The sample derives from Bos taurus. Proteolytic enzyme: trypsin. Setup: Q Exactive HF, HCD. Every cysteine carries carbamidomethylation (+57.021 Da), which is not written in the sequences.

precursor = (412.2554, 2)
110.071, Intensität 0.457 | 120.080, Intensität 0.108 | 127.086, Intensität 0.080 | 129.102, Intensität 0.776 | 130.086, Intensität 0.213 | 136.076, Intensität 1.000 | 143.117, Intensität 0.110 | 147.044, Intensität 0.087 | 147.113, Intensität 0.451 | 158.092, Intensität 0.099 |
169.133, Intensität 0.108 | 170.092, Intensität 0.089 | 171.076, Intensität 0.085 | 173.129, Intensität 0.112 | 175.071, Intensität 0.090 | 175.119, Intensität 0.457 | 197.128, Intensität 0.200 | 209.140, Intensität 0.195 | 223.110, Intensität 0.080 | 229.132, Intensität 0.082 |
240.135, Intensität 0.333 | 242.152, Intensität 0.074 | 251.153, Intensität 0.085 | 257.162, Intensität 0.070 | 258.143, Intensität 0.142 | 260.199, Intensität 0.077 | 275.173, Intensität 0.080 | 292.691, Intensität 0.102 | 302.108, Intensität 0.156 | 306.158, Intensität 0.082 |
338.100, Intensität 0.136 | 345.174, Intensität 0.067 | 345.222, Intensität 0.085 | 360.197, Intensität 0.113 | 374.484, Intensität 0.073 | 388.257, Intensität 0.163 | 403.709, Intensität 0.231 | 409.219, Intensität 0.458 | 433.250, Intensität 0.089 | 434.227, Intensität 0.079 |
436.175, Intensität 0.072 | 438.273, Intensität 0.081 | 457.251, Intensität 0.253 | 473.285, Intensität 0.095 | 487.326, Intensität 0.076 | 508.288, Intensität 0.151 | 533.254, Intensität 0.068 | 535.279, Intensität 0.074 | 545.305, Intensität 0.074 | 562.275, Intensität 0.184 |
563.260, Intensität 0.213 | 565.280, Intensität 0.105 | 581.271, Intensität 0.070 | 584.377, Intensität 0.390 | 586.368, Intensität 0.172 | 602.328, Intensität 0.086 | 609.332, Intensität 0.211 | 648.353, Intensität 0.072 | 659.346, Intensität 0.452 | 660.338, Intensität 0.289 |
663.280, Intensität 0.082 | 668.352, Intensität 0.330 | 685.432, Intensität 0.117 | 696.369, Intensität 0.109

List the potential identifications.
[Gln->pyro-Glu]-QKPVLQK (confidence 99%)

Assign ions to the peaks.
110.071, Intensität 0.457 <n/a> | 120.080, Intensität 0.108 <n/a> | 127.086, Intensität 0.080 <n/a> | 129.102, Intensität 0.776 <y1-18> | 130.086, Intensität 0.213 <y1-17> | 136.076, Intensität 1.000 <n/a> | 143.117, Intensität 0.110 <n/a> | 147.044, Intensität 0.087 <n/a> | 147.113, Intensität 0.451 <y1> | 158.092, Intensität 0.099 <n/a> |
169.133, Intensität 0.108 <n/a> | 170.092, Intensität 0.089 <n/a> | 171.076, Intensität 0.085 <n/a> | 173.129, Intensität 0.112 <n/a> | 175.071, Intensität 0.090 <n/a> | 175.119, Intensität 0.457 <n/a> | 197.128, Intensität 0.200 <n/a> | 209.140, Intensität 0.195 <n/a> | 223.110, Intensität 0.080 <b2-17> | 229.132, Intensität 0.082 <n/a> |
240.135, Intensität 0.333 <b2> | 242.152, Intensität 0.074 <n/a> | 251.153, Intensität 0.085 <n/a> | 257.162, Intensität 0.070 <y2-18> | 258.143, Intensität 0.142 <y2-17> | 260.199, Intensität 0.077 <n/a> | 275.173, Intensität 0.080 <y2> | 292.691, Intensität 0.102 <y5^2+> | 302.108, Intensität 0.156 <n/a> | 306.158, Intensität 0.082 <n/a> |
338.100, Intensität 0.136 <n/a> | 345.174, Intensität 0.067 <n/a> | 345.222, Intensität 0.085 <n/a> | 360.197, Intensität 0.113 <n/a> | 374.484, Intensität 0.073 <n/a> | 388.257, Intensität 0.163 <y3> | 403.709, Intensität 0.231 <n/a> | 409.219, Intensität 0.458 <n/a> | 433.250, Intensität 0.089 <n/a> | 434.227, Intensität 0.079 <n/a> |
436.175, Intensität 0.072 <n/a> | 438.273, Intensität 0.081 <n/a> | 457.251, Intensität 0.253 <n/a> | 473.285, Intensität 0.095 <n/a> | 487.326, Intensität 0.076 <y4> | 508.288, Intensität 0.151 <n/a> | 533.254, Intensität 0.068 <n/a> | 535.279, Intensität 0.074 <n/a> | 545.305, Intensität 0.074 <n/a> | 562.275, Intensität 0.184 <n/a> |
563.260, Intensität 0.213 <n/a> | 565.280, Intensität 0.105 <n/a> | 581.271, Intensität 0.070 <n/a> | 584.377, Intensität 0.390 <y5> | 586.368, Intensität 0.172 <n/a> | 602.328, Intensität 0.086 <n/a> | 609.332, Intensität 0.211 <n/a> | 648.353, Intensität 0.072 <n/a> | 659.346, Intensität 0.452 <n/a> | 660.338, Intensität 0.289 <n/a> |
663.280, Intensität 0.082 <n/a> | 668.352, Intensität 0.330 <n/a> | 685.432, Intensität 0.117 <n/a> | 696.369, Intensität 0.109 <n/a>
Further peaks fit a co-eluting peptide: QSTVSFR/2 at m/z 412.72, with 175.12: y1, 409.22: y3, 508.29: y4, 609.33: y5, 696.37: y6